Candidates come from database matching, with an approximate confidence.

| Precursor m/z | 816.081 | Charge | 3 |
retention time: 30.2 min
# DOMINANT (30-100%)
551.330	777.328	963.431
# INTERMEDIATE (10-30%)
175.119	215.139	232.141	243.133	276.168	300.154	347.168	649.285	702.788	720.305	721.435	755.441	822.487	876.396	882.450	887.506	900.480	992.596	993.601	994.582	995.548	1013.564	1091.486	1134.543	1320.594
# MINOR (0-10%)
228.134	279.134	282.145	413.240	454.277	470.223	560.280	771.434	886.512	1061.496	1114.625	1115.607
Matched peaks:
y1	175.119
int. TI	215.139
y2	232.141
int. EI	243.133
y3	347.168
int. EILG	413.240
y5	560.280
y6	720.305
b7	771.434
y7	777.328
y8	876.396
b8-H2O	882.450
b8	900.480
y9	963.431
b9-H2O	995.548
b9	1013.564
y10	1091.486
y13	1320.594
Matches:
  (ac)-ELSGTIKEILGTAQSVGC(cam)NVDGR 0.60
  ELSGTIK(ac)EILGTAQSVGC(cam)NVDGR 0.35
Protein: Large ribosomal subunit protein uL11 (RPL12, P30050)
Protein positions: 124-146
Measured neutral mass: 2445.221 Da

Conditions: This one is from Homo sapiens. Sample details: run type: fraction series; strain: Jurkat; material: cell lysate; extract: ubiquitinated peptides (COFRADIC enrichment); method: Q Exactive. The proteins were cleaved with trypsin. Tandem mass spectra were obtained by HCD.